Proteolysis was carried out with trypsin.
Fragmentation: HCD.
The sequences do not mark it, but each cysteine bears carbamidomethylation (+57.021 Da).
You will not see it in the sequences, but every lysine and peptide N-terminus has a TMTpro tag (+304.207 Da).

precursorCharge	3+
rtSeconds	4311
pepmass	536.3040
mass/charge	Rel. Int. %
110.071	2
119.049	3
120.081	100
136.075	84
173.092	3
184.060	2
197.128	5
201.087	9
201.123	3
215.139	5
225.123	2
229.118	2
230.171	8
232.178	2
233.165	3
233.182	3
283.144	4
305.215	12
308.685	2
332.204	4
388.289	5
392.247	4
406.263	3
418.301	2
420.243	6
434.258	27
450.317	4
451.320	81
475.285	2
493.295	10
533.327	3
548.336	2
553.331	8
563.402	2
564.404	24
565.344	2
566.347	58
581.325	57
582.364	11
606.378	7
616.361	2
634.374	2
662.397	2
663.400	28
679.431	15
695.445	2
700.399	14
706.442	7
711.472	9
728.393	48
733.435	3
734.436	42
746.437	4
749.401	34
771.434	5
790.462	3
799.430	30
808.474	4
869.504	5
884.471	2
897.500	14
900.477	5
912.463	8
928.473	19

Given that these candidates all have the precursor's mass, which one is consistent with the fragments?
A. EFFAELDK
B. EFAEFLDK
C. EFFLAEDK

EFFAELDK, listed as A. Matched b and y ion counts: 9 for A, 6 for B and 5 for C.

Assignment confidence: confident
Peak identities:
y1	451.320
y2	566.347
y3	679.431
y4	808.474
b1	434.258
b2	581.325
b3	728.393
b4	799.430
b5	928.473
y2-H2O	548.336
y4-H2O	790.462
a1	406.263
a2	553.331
a3	700.399
a4	771.434
a5	900.477
internal-AE-CO	173.092
internal-AE	201.087
internal-LD-CO	201.123
internal-LD	229.118
imm(F)	120.081
cleaved tag	305.215